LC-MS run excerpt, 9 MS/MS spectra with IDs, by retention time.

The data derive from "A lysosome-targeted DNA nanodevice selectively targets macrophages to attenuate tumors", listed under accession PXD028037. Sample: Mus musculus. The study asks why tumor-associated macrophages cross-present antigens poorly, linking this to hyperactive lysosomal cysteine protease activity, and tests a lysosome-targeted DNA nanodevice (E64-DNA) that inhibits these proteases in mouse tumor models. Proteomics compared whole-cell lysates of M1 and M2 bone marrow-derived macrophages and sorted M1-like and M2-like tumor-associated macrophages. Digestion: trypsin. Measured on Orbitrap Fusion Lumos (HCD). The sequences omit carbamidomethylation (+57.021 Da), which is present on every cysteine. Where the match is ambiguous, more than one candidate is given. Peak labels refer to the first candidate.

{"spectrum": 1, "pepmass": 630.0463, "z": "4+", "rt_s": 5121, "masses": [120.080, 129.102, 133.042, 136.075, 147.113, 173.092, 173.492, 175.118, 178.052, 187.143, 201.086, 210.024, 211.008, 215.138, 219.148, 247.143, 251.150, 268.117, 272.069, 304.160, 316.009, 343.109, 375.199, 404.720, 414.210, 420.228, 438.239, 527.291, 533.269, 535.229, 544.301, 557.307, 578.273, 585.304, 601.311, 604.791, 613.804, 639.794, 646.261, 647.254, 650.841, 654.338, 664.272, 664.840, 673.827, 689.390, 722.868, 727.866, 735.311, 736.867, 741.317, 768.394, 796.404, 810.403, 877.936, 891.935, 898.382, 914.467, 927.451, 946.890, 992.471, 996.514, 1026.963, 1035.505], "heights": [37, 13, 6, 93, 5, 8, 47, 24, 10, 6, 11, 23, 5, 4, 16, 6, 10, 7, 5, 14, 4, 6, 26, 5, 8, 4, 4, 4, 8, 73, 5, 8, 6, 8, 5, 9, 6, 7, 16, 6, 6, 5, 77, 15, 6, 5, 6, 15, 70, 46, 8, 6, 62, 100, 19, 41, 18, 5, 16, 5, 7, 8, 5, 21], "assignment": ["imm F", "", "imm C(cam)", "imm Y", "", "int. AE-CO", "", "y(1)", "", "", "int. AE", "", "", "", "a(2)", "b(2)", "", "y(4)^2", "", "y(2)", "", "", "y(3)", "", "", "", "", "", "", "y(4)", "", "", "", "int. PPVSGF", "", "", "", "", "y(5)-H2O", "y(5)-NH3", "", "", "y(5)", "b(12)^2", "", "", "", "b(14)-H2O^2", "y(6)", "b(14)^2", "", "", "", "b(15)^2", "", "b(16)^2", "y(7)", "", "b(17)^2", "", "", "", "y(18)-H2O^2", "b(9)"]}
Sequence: FVAEQVSHHPPVSGFYAECAER
Confidence: confident
Not ruled out: nothing close
Elemental formula: C112H161N31O34S | Error: +0.7 ppm

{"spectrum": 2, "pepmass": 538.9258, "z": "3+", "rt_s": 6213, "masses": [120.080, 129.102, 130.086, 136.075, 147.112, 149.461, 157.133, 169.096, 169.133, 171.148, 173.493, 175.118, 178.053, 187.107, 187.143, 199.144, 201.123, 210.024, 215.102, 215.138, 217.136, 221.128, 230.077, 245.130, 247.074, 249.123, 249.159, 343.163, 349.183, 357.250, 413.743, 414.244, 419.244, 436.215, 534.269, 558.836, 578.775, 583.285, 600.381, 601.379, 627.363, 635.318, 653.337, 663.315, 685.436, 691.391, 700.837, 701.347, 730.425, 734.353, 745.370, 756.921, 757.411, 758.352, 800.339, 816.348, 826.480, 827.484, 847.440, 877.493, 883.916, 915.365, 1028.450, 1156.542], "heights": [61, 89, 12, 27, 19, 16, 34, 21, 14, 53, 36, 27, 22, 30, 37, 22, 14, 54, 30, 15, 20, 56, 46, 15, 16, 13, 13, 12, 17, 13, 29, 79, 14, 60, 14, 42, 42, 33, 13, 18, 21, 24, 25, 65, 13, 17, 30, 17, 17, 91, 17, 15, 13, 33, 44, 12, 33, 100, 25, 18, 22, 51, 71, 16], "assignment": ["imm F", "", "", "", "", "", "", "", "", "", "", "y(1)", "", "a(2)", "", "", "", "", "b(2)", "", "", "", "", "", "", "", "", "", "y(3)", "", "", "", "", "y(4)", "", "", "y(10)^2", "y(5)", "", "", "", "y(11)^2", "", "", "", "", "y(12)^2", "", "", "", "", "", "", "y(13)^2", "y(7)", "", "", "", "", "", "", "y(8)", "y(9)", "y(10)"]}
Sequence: VDMLKLDGCFSSSR
Confidence: confident
Not ruled out: nothing close
Elemental formula: C67H111N19O23S2 | Error: +0.9 ppm
Looks chimeric with: DNLAEDIMR (2+), giving 230.077 = b(2); 343.163 = b(3); 419.244 = y(3); 534.269 = y(4); 663.315 = y(5); 734.353 = y(6); 847.440 = y(7)

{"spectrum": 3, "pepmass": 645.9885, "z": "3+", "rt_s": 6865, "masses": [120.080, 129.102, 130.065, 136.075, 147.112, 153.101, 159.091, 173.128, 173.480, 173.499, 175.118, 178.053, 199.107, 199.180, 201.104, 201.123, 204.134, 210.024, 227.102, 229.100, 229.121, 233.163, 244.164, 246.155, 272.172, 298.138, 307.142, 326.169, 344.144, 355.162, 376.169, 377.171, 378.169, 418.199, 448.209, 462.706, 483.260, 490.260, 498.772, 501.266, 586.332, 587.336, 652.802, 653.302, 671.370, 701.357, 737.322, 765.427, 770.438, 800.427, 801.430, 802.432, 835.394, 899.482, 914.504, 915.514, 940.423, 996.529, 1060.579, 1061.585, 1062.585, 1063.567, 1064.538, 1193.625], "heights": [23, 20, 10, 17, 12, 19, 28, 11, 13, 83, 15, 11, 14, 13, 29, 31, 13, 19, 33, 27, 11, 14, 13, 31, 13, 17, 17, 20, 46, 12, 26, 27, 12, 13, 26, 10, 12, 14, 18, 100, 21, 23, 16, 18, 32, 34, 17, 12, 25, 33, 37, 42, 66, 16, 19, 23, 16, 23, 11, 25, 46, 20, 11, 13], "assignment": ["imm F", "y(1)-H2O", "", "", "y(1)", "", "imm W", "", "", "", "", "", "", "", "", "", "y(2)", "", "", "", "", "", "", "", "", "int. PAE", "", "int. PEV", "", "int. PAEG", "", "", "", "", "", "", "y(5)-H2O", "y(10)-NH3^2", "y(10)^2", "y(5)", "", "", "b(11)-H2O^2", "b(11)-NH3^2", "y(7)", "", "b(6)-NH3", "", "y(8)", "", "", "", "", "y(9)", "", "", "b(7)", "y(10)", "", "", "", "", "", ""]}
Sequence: QFHFHGWPEVGIPAEGK
Confidence: probable
Not ruled out: nothing close
Elemental formula: C92H126N24O23 | Error: +0.5 ppm

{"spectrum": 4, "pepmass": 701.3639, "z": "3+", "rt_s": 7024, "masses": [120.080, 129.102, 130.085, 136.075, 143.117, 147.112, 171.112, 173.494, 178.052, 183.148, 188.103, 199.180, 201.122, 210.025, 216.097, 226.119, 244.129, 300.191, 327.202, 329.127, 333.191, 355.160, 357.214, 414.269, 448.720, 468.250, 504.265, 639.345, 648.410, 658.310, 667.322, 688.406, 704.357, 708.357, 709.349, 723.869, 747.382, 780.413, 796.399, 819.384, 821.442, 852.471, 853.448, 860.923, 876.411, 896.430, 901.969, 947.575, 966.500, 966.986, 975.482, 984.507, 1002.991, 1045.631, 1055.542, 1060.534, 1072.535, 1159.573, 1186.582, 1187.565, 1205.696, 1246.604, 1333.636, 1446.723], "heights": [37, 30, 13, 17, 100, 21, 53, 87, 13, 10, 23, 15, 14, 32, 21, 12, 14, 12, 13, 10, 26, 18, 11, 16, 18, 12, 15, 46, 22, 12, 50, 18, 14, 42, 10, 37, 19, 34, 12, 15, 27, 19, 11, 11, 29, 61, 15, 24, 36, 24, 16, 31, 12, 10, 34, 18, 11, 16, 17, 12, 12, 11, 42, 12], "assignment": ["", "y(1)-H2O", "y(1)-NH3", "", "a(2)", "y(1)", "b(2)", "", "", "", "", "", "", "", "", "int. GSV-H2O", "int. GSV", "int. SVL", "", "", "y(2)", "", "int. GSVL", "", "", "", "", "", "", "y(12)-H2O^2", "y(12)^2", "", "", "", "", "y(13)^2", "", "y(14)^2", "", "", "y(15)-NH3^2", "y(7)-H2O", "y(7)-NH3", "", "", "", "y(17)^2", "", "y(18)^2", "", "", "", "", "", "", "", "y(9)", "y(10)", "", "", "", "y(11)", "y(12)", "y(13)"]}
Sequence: AVEGSVLISSSSDHSLTVWK
Confidence: confident
Not ruled out: nothing close
Elemental formula: C92H148N24O32 | Error: +0.3 ppm
Looks chimeric with: NTMAYIGFVEEK (2+), giving 216.097 = b(2); 504.265 = y(4); 708.357 = y(6); 984.507 = y(8); 1055.542 = y(9); 1186.582 = y(10)

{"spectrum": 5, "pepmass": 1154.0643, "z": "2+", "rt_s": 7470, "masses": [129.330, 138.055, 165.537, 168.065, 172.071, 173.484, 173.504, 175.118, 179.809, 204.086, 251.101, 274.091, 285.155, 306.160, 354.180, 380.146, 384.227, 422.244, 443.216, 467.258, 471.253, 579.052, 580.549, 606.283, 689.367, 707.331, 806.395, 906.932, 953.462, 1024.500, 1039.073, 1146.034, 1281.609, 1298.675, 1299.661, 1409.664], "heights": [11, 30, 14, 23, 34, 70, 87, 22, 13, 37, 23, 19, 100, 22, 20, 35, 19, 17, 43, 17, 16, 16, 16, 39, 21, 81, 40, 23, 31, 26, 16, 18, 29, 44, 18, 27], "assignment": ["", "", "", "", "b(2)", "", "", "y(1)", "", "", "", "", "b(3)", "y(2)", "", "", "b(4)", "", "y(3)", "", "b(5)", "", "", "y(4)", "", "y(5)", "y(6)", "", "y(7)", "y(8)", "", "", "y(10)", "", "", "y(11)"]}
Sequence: GNLVSIENAQEQAFVTYHMR
Confidence: confident
Not ruled out: nothing close
Elemental formula: C100H155N29O32S | Error: +1.2 ppm

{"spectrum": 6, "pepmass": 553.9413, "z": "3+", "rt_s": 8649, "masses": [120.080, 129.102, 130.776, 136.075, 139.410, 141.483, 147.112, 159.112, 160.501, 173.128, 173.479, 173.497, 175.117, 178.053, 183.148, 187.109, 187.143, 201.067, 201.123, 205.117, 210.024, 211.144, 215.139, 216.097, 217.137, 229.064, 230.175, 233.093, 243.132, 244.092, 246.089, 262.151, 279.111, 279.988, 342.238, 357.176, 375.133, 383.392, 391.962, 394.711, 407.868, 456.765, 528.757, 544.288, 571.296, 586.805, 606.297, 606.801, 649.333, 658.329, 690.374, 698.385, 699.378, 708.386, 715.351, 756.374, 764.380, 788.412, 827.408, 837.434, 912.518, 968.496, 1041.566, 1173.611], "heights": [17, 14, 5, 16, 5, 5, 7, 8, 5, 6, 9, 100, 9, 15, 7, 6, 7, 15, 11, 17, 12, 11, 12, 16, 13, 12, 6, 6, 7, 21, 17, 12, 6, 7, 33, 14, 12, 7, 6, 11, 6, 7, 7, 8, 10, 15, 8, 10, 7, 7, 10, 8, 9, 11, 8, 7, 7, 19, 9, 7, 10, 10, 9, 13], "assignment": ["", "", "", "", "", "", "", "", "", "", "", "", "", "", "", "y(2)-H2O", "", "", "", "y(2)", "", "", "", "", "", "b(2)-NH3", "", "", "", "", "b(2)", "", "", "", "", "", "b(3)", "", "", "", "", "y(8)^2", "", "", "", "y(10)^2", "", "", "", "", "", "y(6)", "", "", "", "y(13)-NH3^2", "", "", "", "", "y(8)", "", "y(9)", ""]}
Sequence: MNEIMETLKDHLSV
Confidence: confident
Not ruled out: nothing close
Elemental formula: C70H118N18O24S2 | Error: +0.8 ppm

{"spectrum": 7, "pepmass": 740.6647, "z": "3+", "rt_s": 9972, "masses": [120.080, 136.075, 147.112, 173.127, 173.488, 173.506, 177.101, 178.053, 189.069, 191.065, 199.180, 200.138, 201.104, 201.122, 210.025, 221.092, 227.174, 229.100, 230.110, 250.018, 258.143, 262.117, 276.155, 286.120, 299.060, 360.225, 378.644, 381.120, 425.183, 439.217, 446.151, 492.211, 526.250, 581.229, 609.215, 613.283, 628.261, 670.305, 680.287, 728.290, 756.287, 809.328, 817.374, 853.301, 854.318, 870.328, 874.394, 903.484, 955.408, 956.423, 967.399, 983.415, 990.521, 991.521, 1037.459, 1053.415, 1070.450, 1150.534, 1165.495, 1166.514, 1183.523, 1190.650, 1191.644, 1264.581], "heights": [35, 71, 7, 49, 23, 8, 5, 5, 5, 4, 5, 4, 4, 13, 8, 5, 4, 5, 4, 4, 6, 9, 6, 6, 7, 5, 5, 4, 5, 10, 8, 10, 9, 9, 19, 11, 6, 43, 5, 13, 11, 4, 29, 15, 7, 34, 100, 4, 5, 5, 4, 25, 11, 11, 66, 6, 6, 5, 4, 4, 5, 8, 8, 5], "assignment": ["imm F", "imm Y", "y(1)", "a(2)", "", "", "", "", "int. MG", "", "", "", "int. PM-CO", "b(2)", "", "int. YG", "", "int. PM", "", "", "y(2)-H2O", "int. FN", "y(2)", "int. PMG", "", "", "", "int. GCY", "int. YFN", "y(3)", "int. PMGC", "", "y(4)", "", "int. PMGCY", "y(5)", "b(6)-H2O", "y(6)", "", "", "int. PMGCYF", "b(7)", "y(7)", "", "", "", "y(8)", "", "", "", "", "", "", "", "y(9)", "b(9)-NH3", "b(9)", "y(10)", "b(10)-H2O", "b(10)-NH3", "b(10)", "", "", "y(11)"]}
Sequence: SLPMGCYFNIYGFGSSYEK
Confidence: confident
Not ruled out: nothing close
Elemental formula: C102H142N22O30S2 | Error: +0.9 ppm

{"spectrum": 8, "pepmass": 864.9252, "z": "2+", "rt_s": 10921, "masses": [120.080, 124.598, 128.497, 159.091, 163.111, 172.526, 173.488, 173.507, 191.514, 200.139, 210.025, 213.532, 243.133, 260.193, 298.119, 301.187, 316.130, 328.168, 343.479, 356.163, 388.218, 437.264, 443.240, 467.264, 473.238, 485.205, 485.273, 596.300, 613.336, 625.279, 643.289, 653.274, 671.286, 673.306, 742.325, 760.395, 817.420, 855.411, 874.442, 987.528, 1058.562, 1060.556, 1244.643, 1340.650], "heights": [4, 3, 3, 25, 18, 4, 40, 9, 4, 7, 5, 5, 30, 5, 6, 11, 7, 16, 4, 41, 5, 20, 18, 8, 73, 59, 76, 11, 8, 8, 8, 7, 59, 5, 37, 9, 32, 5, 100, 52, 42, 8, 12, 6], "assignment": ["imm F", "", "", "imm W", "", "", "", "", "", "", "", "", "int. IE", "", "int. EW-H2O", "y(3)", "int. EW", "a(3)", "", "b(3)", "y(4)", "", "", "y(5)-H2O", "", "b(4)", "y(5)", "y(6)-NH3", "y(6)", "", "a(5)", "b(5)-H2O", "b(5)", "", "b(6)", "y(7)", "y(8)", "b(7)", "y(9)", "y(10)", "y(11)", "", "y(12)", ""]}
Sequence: (pyro)-QMIEWALGGFQPSGPK
Confidence: confident
Not ruled out: nothing close
Elemental formula: C80H117N19O22S | Error: +1.0 ppm

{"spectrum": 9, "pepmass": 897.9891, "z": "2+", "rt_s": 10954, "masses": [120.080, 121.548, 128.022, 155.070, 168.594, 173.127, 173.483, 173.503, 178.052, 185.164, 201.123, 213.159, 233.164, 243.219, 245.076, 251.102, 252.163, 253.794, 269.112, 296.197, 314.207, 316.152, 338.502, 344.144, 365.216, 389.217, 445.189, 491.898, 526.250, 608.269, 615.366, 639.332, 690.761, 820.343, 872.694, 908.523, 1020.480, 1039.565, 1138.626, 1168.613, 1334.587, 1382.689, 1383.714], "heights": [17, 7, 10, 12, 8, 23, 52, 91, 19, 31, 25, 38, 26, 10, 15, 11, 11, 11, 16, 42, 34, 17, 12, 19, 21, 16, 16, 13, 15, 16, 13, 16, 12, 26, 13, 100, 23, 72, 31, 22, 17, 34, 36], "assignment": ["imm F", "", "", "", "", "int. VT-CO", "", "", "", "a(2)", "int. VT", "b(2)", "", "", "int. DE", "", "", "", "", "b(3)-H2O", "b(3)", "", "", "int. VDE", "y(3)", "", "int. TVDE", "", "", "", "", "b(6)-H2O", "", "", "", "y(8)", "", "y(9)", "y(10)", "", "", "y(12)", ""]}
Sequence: LVTVDEVMPSFLVAFK
Confidence: probable
Not ruled out: nothing close
Elemental formula: C85H135N17O23S | Error: -0.1 ppm